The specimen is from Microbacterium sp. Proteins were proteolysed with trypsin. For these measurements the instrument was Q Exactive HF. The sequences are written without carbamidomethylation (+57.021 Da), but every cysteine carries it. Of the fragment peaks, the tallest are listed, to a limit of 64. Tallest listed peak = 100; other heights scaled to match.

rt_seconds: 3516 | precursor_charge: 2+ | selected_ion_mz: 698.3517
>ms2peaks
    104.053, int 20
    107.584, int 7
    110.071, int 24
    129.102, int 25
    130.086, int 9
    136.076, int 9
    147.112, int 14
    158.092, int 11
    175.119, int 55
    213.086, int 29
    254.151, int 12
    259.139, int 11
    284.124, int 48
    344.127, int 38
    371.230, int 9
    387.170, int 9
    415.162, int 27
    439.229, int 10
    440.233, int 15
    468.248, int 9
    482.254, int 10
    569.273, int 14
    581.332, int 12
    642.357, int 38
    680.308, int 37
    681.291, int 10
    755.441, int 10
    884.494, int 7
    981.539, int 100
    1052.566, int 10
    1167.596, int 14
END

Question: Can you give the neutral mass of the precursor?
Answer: Take the m/z, subtract 1.00728, multiply what remains by 2, and you get 1394.689 Da.

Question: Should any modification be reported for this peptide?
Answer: No, nothing to report.

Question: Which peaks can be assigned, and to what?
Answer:
175.119: y1
642.357: y5
755.441: y6
884.494: y7
981.539: y8
1052.566: y9
1167.596: y10
344.127: b3
415.162: b4
158.092: y1-NH3
387.170: a4
213.086: internal-PD
284.124: internal-PDA
468.248: internal-LPEQ
104.053: imm(M)

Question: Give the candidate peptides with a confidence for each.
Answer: MPDAPELPEQIR
ID confidence: 99%

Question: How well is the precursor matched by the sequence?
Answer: Compared with the calculated m/z (698.3505), the error amounts to +1.8 ppm.

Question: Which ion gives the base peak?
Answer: The peak at m/z 981.539 is assigned to y8, which represents the last 8 residues (PELPEQIR), charge 1+.

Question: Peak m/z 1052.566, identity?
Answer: It is y9 at m/z 1052.566: the last 9 residues (APELPEQIR), charge 1+.

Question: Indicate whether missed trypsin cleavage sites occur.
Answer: No, none.